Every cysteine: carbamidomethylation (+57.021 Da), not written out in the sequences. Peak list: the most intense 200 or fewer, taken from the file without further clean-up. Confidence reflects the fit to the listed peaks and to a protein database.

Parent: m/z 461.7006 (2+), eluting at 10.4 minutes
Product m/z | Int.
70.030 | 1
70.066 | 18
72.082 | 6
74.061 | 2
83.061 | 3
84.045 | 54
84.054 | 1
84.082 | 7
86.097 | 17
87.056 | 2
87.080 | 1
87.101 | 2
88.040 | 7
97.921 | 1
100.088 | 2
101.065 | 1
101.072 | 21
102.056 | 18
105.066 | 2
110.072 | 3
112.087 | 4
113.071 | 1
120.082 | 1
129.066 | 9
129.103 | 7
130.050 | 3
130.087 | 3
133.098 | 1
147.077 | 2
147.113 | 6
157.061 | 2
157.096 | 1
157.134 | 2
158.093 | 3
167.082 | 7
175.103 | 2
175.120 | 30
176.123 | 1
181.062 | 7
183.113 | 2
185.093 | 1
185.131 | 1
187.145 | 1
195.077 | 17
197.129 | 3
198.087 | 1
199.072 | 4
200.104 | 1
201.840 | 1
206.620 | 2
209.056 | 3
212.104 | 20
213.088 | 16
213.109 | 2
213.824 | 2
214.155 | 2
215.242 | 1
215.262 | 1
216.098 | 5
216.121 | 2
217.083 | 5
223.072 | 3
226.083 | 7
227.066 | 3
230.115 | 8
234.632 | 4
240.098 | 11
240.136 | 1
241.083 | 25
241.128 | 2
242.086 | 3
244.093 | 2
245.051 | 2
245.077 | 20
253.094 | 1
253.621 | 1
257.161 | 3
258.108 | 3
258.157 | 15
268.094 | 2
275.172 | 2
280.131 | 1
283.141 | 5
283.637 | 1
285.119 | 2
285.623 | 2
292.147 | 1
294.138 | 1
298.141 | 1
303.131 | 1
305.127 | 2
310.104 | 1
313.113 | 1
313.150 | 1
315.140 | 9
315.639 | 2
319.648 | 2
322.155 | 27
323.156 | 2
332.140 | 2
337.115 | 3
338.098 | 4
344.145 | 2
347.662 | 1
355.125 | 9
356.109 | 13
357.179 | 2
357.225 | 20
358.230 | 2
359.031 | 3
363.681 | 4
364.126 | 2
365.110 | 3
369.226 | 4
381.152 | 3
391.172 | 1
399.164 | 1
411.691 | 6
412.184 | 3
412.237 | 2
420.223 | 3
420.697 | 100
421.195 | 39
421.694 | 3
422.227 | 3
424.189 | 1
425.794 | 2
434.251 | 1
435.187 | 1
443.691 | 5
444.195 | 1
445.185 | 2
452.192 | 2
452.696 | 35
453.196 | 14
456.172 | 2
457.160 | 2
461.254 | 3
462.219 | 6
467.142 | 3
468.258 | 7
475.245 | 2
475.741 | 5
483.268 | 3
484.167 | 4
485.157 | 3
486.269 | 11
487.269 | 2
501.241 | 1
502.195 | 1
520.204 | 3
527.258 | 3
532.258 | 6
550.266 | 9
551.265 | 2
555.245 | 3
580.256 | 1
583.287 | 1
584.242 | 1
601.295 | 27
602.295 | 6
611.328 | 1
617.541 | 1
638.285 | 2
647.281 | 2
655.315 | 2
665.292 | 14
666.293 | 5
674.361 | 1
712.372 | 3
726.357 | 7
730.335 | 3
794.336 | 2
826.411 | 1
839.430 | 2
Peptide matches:
- QEDEVM(ox)R (secure)
Monoisotopic mass: 921.3862 Da; Matched intensity: 43%; Bonds covered: 5 of 6; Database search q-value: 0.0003; Source protein: Actin-related protein 2/3 complex subunit 3 (ARPC3, O15145); Residues: 124-130; Neutral mass: 921.387 Da
Marked peaks: y(1) at 175.120; y(2) at 322.155; y(4) at 550.266; y(5) at 665.292; y(6) at 794.336; b(2) at 258.108; y(1)-NH3 at 158.093; y(2)-CH4SO at 258.157; y(2)-NH3 at 305.127; y(3)-CH4SO at 357.225; y(4)-CH4SO at 486.269; y(4)-H2O at 532.258; y(5)-CH4SO at 601.295; y(5)-H2O at 647.281; b(2)-H2O at 240.098; b(2)-NH3 at 241.083; b(3)-H2O at 355.125; b(3)-NH3 at 356.109; b(4)-H2O at 484.167; b(4)-NH3 at 485.157; a(1) at 101.072; a(2) at 230.115; precursor-H2O 2+ at 452.696; DEV internal at 344.145; immonium V at 72.082; immonium E-H2O at 84.045; immonium D at 88.040; immonium E at 102.056; immonium R-NH3 at 112.087; y(1) 13C at 176.123; b(2)-NH3 13C at 242.086; y(2) 13C at 323.156; y(3)-CH4SO 13C at 358.230; precursor-H2O 2+ 13C at 453.196; y(4)-CH4SO 13C at 487.269; y(4) 13C at 551.265; y(5)-CH4SO 13C at 602.295; y(5) 13C at 666.293
Apparently also in the isolation window: ENSSQIAQDHQK (3+), giving y(1) at 147.113; b(2) at 244.093; y(2) at 275.172; y(4) at 527.258; y(5) at 655.315; y(6) at 726.357; b(7) at 730.335

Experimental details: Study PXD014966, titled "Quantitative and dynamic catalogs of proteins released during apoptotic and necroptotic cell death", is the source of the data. The sample was taken from Homo sapiens. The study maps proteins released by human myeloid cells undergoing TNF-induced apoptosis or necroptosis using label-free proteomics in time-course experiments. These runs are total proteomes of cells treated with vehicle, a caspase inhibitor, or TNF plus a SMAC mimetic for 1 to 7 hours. The sample: time: 7 h; method: label-free. The digest was prepared with trypsin. These are HCD spectra.